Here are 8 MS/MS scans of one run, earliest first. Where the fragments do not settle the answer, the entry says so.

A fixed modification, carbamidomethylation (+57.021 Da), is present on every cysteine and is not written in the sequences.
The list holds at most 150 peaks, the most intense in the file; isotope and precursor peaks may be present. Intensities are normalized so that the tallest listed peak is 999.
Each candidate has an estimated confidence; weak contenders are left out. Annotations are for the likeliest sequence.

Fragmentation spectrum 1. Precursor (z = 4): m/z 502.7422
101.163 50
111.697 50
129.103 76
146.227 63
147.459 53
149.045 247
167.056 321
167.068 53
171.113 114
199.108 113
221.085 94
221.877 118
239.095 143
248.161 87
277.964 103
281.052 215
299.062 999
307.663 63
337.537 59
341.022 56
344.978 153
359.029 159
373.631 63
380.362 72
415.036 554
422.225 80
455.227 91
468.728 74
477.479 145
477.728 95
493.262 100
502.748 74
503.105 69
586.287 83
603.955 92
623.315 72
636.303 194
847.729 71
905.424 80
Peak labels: 477.479: y17++++, 171.113: a2, 199.108: b2, 493.262: y5, 477.728: y17++++ isotope, 603.955: y16+++, 455.227: y12+++, 248.161: y2, 905.424: y16++, 422.225: y4, 129.103: y1-H2O
Sequence: TPESTENRKEVDEASSTK (90%)
Chemical formula: C80H134N24O36 | Calculated monoisotopic mass: 2006.9393 Da | Mass error: +0.2 ppm | Share of listed intensity explained: 20% | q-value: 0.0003

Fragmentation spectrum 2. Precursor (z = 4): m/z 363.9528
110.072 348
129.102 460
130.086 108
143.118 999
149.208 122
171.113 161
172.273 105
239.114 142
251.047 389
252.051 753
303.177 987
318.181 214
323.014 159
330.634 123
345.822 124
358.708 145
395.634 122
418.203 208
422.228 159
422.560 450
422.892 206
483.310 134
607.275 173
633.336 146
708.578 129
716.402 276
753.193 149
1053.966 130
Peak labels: 143.118: a2, 303.177: y2, 110.072: Imm-H, 716.402: y6, 318.181: y8+++, 418.203: y3, 171.113: b2, 633.336: y11-NH3++, 358.708: y6++, 239.114: int. TH
Sequence: AVQTTHVGLKDQR (90%)
Chemical formula: C61H105N21O20 | Calculated monoisotopic mass: 1451.7845 Da | Mass error: -1.6 ppm | Share of listed intensity explained: 48% | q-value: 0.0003

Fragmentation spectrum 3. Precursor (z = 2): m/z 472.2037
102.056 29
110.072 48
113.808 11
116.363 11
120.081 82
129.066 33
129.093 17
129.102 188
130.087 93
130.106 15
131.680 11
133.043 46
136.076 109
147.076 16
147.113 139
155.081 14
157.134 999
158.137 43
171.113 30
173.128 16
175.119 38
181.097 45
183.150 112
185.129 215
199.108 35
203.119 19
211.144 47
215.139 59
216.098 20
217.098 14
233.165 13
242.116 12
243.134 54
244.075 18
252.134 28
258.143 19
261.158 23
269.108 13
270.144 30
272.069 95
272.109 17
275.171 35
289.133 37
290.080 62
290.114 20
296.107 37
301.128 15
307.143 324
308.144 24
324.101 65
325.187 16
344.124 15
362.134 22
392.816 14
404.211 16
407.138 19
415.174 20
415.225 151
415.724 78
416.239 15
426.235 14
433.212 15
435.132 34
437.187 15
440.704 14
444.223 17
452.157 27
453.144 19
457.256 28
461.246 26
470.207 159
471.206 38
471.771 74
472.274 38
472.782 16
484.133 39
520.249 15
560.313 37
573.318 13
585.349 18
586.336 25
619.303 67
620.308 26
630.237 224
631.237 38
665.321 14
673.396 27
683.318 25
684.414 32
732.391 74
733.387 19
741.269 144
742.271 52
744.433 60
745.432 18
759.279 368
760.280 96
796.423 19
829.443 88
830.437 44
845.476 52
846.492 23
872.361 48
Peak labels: 157.134: a2, 759.279: y5, 307.143: y2, 630.237: y4, 185.129: b2, 129.102: y1-H2O, 470.207: y3, 741.269: y5-H2O, 147.113: y1, 136.076: Imm-Y, 760.280: y5 isotope, 272.069: int. EC-H2O, 130.087: y1-NH3, 324.101: int. CY, 290.080: int. EC, 215.139: int. LE-CO, 243.134: int. LE, 742.271: y5-H2O isotope, 872.361: y6, 133.043: Imm-C(cam), 158.137: a2 isotope, 484.133: int. CYC, 631.237: y4 isotope, 471.206: y3 isotope, 289.133: y2-H2O, 296.107: int. CY-CO, 435.132: int. ECY-H2O, 102.056: Imm-E, 308.144: y2 isotope, 290.114: y2-NH3, 453.144: int. ECY, 130.106: y1-H2O isotope
Sequence: ALECYCK (99%)
Chemical formula: C39H62N10O13S2 | Calculated monoisotopic mass: 942.3939 Da | Mass error: -1.1 ppm | Share of listed intensity explained: 64% | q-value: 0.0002
Likely interfering peptide: IPLNTEQK, charge 2, m/z 471.77; its peaks: 211.144: b2, 275.171: y2, 404.211: y3, 619.303: y5, 732.391: y6, 796.423: b7, 829.443: y7

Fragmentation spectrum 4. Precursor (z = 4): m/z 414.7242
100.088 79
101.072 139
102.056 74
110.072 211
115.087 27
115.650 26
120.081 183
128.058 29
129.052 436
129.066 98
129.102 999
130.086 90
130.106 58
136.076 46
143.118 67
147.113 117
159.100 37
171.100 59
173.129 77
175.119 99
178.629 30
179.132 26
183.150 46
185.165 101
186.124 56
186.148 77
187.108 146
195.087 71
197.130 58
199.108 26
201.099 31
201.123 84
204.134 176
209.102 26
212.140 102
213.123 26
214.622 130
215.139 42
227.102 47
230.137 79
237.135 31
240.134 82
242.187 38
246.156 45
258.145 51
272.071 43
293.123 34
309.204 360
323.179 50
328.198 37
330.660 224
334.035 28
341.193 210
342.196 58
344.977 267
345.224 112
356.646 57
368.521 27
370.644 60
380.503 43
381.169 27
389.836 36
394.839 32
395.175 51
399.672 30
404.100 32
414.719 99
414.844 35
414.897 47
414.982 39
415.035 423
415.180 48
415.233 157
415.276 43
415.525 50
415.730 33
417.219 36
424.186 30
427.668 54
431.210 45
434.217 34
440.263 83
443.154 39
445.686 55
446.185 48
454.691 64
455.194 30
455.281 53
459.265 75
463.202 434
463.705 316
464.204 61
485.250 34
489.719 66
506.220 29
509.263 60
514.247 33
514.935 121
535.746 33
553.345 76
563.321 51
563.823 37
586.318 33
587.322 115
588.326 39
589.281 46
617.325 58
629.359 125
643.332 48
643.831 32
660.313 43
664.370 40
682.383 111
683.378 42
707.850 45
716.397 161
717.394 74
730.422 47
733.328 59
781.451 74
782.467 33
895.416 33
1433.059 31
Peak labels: 129.102: y1-H2O, 110.072: Imm-H, 341.193: y3, 204.134: y2, 187.108: y2-NH3, 514.935: y13+++, 147.113: y1, 682.383: y6, 130.086: y1-NH3, 440.263: y4, 553.345: y5, 781.451: y7, 102.056: Imm-E, 171.100: y3++, 130.106: y1-H2O isotope, 342.196: y3 isotope, 186.124: y2-H2O, 455.281: y8++, 563.321: y10++, 643.332: y11++, 707.850: y12++, 664.370: y6-H2O, 242.187: b2, 563.823: y10++ isotope, 643.831: y11++ isotope, 368.521: b9+++
Sequence: IKECSEKVELVHGK (99%)
Chemical formula: C71H122N20O23S | Calculated monoisotopic mass: 1654.8712 Da | Mass error: -2.1 ppm | Share of listed intensity explained: 29% | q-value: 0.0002

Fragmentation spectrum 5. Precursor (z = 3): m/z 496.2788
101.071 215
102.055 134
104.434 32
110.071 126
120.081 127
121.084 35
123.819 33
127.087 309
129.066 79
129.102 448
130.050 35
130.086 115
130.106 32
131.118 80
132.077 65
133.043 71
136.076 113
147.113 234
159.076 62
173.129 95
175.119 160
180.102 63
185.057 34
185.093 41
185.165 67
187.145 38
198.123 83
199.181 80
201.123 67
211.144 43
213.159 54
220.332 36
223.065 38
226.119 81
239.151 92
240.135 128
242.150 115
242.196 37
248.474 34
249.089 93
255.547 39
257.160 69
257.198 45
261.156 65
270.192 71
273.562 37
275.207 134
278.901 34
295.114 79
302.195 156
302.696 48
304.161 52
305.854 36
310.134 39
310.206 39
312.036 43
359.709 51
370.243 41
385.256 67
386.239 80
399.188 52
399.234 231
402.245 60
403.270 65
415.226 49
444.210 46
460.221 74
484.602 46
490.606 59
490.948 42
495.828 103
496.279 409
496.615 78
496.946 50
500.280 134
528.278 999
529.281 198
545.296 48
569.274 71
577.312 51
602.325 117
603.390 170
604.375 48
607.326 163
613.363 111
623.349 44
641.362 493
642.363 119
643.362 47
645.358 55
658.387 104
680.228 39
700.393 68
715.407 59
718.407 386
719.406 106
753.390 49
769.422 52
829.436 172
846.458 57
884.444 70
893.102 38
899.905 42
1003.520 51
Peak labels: 528.278: b4, 641.362: b5, 129.102: y1-H2O, 496.279: parent+++, 718.407: y6, 127.087: b2-NH3++, 147.113: y1, 399.234: b3, 101.071: Imm-Q, 529.281: b4 isotope, 829.436: y7-NH3, 603.390: y5, 302.195: y5++, 275.207: y2, 500.280: a4, 102.055: Imm-E, 642.363: b5 isotope, 130.086: y1-NH3, 242.150: int. LQ, 613.363: a5, 719.406: y6 isotope, 173.129: int. SL-CO, 386.239: y3-NH3, 496.615: parent+++ isotope, 270.192: b2, 884.444: b7, 257.160: int. QK, 700.393: y6-H2O, 385.256: y3-H2O, 201.123: int. SL, 403.270: y3, 490.606: parent-NH3+++, 846.458: y7, 769.422: b6, 359.709: y6++, 496.946: parent+++ 2nd isotope, 415.226: y7-NH3++, 302.696: y5++ isotope, 643.362: b5 2nd isotope, 444.210: int. LQDS, 257.198: y2-H2O, 623.349: b5-H2O, 370.243: int. LQK, 242.196: a2, 130.106: y1-H2O isotope
Sequence: RIEELQDSLQKK (99%)
Chemical formula: C63H111N19O22 | Calculated monoisotopic mass: 1485.8151 Da | Mass error: -0.4 ppm | Share of listed intensity explained: 64% | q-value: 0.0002

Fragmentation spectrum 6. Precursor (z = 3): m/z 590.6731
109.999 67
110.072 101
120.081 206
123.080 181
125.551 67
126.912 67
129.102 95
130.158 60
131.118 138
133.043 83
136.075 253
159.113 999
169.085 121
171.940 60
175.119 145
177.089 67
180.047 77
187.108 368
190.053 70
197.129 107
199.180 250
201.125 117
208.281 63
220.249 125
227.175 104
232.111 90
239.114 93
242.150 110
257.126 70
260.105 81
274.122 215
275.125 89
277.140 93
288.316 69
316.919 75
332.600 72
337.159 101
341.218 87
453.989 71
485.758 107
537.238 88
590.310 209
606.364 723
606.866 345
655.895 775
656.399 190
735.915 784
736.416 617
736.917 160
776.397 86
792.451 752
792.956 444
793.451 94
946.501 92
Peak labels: 159.113: a2, 735.915: y13++, 655.895: y12++, 792.451: y14++, 606.364: y11++, 736.416: y13++ isotope, 792.956: y14++ isotope, 187.108: b2, 606.866: y11++ isotope, 274.122: int. LC, 656.399: y12++ isotope, 736.917: y13++ 2nd isotope, 175.119: y1, 201.125: int. SL, 242.150: int. LQ, 793.451: y14++ 2nd isotope, 232.111: int. CV-CO, 275.125: int. LC isotope, 341.218: int. VLQ, 133.043: Imm-C(cam), 260.105: int. CV
Sequence: SVLCVSSLVGVLQRPR (90%)
Chemical formula: C76H136N24O22S | Calculated monoisotopic mass: 1768.9982 Da | Mass error: -0.4 ppm | Share of listed intensity explained: 67% | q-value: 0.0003

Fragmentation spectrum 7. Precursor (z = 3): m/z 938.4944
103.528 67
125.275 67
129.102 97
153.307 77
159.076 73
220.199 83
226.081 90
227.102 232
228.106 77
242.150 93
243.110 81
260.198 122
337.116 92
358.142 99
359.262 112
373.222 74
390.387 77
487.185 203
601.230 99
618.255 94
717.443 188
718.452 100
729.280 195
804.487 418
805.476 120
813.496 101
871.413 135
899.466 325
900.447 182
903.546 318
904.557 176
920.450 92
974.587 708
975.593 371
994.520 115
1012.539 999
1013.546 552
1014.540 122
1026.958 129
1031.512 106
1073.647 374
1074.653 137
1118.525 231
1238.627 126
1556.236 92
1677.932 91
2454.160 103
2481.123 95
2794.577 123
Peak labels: 1012.539: b10, 974.587: y10, 1013.546: b10 isotope, 804.487: y8, 1073.647: y11, 975.593: y10 isotope, 899.466: b9, 903.546: y9, 227.102: int. PE, 487.185: int. PEME, 729.280: int. PEMENQ, 717.443: y7, 904.557: y9 isotope, 1074.653: y11 isotope, 1238.627: b12, 260.198: y2, 1014.540: b10 2nd isotope, 994.520: b10-H2O, 359.262: y3, 718.452: y7 isotope, 358.142: int. PEM, 601.230: int. PEMEN, 129.102: y1-H2O, 242.150: int. QI, 920.450: b17++, 243.110: int. NQ, 228.106: int. PE isotope, 159.076: int. SA
Sequence: KGEQINSAALPEMENQVAVSSLSAVIK (90%)
Chemical formula: C120H205N33O42S | Calculated monoisotopic mass: 2812.4641 Da | Mass error: -1.0 ppm | Share of listed intensity explained: 75% | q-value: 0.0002

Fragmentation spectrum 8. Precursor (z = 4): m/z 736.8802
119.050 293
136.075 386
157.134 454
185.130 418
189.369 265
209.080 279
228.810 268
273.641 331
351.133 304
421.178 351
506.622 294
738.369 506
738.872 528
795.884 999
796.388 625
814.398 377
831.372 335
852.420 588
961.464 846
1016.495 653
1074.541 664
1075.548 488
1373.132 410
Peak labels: 795.884: y14++, 961.464: y8, 1074.541: y9, 796.388: y14++ isotope, 852.420: y15++, 1075.548: y9 isotope, 157.134: a2, 185.130: b2, 814.398: y7
Sequence: LALSEEDKEIIIDSTNVIFHCAATVR (60%)

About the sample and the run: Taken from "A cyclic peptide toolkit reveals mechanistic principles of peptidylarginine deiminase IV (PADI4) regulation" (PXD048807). Species sampled: Mus musculus. Conditions of this sample: strain: E14 mouse embryonic stem cells; material: cell lysate; genotype: stable expression of human PADI4; extract: cyclic peptide pull-down. The proteins underwent trypsin digestion. Recorded with HCD fragmentation (instrument: Q Exactive).